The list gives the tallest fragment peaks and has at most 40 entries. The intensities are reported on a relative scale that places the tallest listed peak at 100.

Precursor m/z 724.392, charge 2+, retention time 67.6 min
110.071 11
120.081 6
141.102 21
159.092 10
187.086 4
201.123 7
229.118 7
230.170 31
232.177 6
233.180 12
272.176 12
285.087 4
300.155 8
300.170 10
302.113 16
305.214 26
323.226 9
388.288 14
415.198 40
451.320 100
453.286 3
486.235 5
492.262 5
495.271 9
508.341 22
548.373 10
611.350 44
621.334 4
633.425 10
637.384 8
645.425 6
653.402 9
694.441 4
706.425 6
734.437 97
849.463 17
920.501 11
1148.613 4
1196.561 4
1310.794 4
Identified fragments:
451.320	y1 +K[TMTpro]
508.341	y2 +G
637.384	y3 +E
734.437	y4 +P
849.463	y5 +D
920.501	y6 +A
1148.613	y8 +DL
300.170	b2 +IW
415.198	b3 +D
272.176	a2
201.123	internal DL-CO
229.118	internal DL
300.155	internal DLA
302.113	internal WD
486.235	internal WDLA
159.092	imm. W
305.214	intact tag
Candidate: IWDLADPEGK[TMTpro]
Match confidence: 0.99
Modifications: a TMTpro tag on K10; Bonds covered: 8 of 9; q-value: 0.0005; Protein match: Epidermal growth factor receptor substrate 15-like 1 (Eps15l1, A0A8I6A726); Order not fixed by the main ion series: I1-W2

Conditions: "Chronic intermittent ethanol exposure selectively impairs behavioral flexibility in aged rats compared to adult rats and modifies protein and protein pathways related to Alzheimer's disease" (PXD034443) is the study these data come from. The sample material stems from Rattus norvegicus. Recorded for this sample: material: hippocampus; time: young adult (8 weeks old at start); tmt mix: ethanol gavage and water gavage rats; fraction: 19. The sample was digested using trypsin. Instrument = Q Exactive HF.